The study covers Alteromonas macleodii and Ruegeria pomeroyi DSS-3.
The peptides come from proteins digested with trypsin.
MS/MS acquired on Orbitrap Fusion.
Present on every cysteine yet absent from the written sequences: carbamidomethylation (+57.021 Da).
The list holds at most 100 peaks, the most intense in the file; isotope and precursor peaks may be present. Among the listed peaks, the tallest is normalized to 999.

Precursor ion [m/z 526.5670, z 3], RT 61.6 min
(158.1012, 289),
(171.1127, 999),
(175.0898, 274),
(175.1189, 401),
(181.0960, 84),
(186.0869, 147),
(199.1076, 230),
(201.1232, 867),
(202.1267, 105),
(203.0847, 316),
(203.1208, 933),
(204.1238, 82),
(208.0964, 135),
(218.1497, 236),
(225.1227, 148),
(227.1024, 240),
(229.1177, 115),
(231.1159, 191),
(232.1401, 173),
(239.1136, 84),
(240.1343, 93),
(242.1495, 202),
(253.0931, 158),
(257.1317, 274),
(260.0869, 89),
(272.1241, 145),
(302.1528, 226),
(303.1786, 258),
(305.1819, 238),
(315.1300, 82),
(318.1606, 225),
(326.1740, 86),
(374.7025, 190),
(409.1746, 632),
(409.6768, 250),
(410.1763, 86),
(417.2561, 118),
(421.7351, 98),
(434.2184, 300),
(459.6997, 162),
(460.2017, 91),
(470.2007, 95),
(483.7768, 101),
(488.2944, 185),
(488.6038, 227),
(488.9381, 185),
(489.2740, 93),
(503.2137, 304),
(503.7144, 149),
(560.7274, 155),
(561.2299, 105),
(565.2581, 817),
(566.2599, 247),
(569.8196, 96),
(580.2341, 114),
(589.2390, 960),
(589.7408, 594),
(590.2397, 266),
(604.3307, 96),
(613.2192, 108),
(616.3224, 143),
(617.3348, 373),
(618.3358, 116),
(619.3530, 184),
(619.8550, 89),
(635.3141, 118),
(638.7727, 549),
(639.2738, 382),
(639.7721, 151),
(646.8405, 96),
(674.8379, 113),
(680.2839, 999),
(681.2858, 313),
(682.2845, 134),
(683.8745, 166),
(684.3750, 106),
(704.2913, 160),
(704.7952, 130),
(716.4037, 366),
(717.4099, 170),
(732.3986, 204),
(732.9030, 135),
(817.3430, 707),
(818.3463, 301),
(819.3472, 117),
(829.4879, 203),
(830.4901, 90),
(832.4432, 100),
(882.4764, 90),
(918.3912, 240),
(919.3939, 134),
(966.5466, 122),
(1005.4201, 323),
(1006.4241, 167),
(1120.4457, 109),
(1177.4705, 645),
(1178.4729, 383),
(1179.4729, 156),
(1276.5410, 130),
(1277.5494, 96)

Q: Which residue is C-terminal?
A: R, arginine.

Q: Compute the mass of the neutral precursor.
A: 1576.679 Da, where the mass equals 3 times (m/z − 1.00728).

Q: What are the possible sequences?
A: VAMVGDSTHDMMAGR, 99%

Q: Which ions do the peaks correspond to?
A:
171.1127	b2
175.0898	internal-AM-CO
175.1189	y1
203.0847	internal-AM
203.1208	internal-MV-CO
204.1238	internal-MV-CO M+1
231.1159	internal-MV
232.1401	y2
239.1136	internal-TH
253.0931	internal-HD
260.0869	internal-GDS
272.1241	internal-VGD
302.1528	b3
303.1786	y3
409.1746	y7++
409.6768	y7++ M+1
410.1763	y7++ M+2
434.2184	y4
459.6997	y8++
460.2017	y8++ M+1
503.2137	y9++
503.7144	y9++ M+1
560.7274	y10++
561.2299	y10++ M+1
565.2581	y5
566.2599	y5 M+1
580.2341	y11-H2O++
589.2390	y11++
589.7408	y11++ M+1
590.2397	y11++ M+2
638.7727	y12++
639.2738	y12++ M+1
639.7721	y12++ M+2
680.2839	y6
681.2858	y6 M+1
682.2845	y6 M+2
704.2913	y13++
704.7952	y13++ M+1
817.3430	y7
818.3463	y7 M+1
819.3472	y7 M+2
918.3912	y8
919.3939	y8 M+1
1005.4201	y9
1006.4241	y9 M+1
1120.4457	y10
1177.4705	y11
1178.4729	y11 M+1
1179.4729	y11 M+2
1276.5410	y12
1277.5494	y12 M+1
Probable second peptide in the scan: LQPTETTLKEKDIEAVSAK, 4+, precursor 526.04. Ions: y2 218.1497, b2 242.1495, y3 305.1819, y6 604.3307, y7 717.4099, y8 832.4432